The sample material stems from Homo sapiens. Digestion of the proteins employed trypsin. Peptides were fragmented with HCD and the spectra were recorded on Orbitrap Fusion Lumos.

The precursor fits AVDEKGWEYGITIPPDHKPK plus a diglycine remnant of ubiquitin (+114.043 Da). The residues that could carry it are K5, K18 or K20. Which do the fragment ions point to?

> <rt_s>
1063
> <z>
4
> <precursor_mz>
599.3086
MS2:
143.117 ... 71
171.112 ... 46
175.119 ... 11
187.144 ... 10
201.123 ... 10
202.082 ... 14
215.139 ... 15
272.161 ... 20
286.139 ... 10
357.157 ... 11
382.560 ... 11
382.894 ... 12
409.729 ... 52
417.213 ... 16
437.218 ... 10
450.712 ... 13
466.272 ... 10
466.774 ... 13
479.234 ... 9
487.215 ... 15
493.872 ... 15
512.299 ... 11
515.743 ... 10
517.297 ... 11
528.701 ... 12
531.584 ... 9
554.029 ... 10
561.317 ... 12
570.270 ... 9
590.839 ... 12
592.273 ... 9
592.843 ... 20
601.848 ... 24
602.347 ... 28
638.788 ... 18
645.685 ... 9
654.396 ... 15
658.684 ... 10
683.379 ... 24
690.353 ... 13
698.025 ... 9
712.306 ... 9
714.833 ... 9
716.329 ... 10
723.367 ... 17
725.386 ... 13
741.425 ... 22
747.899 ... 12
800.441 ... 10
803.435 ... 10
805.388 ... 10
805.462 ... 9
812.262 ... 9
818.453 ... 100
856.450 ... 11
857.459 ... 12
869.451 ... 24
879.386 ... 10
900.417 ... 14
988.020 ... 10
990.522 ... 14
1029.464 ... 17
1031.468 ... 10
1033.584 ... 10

Putting the modification on K5 matches y7 2+ at 409.729, y7 at 818.453 and y15 2+ at 869.451; putting it on K18 does not. The site that agrees with y7 2+ at 409.729, y7 at 818.453 and y15 2+ at 869.451 is K5 and not K20. K5 carries the modification: AVDEK[GG]GWEYGITIPPDHKPK.

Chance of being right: 0.99
Ion assignments: y7 = 818.453 | y7 2+ = 409.729 | y8 2+ = 466.272 | y10 3+ = 382.560 | y11 2+ = 601.848 | y12 2+ = 683.379 | y13 2+ = 747.899 | y15 2+ = 869.451 | y16 2+ = 990.522 | b2 = 171.112 | b3 = 286.139 | b7 = 900.417 | b7 2+ = 450.712 | b8 = 1029.464 | y7-H2O = 800.441 | y11-H2O 2+ = 592.843 | a2 = 143.117 | int. IT-CO = 187.144 | int. IT = 215.139 | int. GIT = 272.161 | int. DEK[GG] = 487.215 | y10 3+ isotope = 382.894 | y11 2+ isotope = 602.347